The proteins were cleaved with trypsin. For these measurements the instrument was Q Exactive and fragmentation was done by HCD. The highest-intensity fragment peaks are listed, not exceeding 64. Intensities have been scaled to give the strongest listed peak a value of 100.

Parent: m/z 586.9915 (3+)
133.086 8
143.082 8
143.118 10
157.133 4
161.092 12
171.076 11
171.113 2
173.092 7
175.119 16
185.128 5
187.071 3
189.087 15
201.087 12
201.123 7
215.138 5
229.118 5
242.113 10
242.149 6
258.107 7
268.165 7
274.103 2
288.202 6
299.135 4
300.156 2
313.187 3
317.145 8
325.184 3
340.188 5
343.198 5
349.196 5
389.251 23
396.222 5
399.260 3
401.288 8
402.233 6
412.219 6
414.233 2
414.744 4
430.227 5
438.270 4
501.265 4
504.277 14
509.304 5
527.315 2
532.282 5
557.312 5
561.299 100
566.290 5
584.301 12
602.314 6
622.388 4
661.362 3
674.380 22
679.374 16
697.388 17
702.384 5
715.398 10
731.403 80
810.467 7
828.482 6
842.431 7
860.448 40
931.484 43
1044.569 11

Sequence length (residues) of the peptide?
18 residues in total.

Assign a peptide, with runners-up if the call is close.
STAGIATLLAEGLGDTIR
Probability: 99%

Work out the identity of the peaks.
y5 (561.299), y7 (731.403), y9 (931.484), y8 (860.448), y3 (389.251), y6 (674.380), b8-H2O (697.388), y1 (175.119), b2 (189.087), y4 (504.277), internal-AE (201.087), b7-H2O (584.301), a2 (161.092), y10 (1044.569), b2-H2O (171.076), b8 (715.398), b3-H2O (242.113), internal-GI-CO (143.118), b4 (317.145), y8-H2O (842.431), internal-AEG (258.107), b9-H2O (810.467), internal-TA (173.092), b5-H2O (412.219), b7 (602.314), b9 (828.482), y2 (288.202), a5 (402.233), internal-AGI (242.149), internal-IA (185.128), internal-TAGI (343.198), internal-TL (215.138), b5 (430.227), internal-IA-CO (157.133), b6 (501.265), b4-H2O (299.135), internal-EG (187.071), internal-AGIA (313.187), internal-IATL (399.260), internal-GDT (274.103), internal-GI (171.113), internal-EGL (300.156)